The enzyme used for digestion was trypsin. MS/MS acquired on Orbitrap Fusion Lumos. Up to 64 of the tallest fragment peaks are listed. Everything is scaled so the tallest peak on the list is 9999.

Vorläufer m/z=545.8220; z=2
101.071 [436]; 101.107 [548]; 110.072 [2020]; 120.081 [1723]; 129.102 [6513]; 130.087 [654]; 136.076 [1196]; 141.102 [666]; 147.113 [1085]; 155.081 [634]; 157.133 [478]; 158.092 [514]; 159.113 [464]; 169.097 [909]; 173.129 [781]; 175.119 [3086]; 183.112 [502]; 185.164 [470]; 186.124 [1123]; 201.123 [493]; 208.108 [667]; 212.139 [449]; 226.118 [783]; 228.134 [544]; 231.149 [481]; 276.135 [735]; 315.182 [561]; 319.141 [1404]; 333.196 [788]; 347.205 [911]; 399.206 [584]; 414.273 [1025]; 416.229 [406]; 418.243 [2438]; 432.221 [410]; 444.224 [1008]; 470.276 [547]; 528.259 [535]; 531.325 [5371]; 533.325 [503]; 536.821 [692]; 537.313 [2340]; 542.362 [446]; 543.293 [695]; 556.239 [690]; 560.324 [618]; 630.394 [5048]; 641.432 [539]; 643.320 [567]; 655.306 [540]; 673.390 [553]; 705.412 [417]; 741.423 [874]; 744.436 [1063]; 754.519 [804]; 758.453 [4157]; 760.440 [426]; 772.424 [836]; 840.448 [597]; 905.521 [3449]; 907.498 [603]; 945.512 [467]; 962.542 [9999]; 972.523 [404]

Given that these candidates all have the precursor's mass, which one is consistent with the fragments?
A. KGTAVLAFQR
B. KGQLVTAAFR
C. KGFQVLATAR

Choose C, KGFQVLATAR. Count of matched b and y ions: 4 for A, 4 for B and 12 for C.

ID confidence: 99%
Peak labels: 101.071 -> Q immonium, 101.107 -> a1, 120.081 -> F immonium, 158.092 -> y1-NH3, 169.097 -> b2-NH3, 175.119 -> y1, 186.124 -> b2, 228.134 -> internal QV, 276.135 -> internal FQ, 315.182 -> b3-H2O, 333.196 -> b3, 347.205 -> y3, 418.243 -> y4, 432.221 -> internal GFQV, 444.224 -> b4-NH3, 531.325 -> y5, 536.821 -> prec-H2O^2, 537.313 -> prec-NH3^2, 543.293 -> b5-NH3, 560.324 -> b5, 630.394 -> y6, 741.423 -> y7-NH3, 744.436 -> b7, 758.453 -> y7, 905.521 -> y8, 945.512 -> y9-NH3, 962.542 -> y9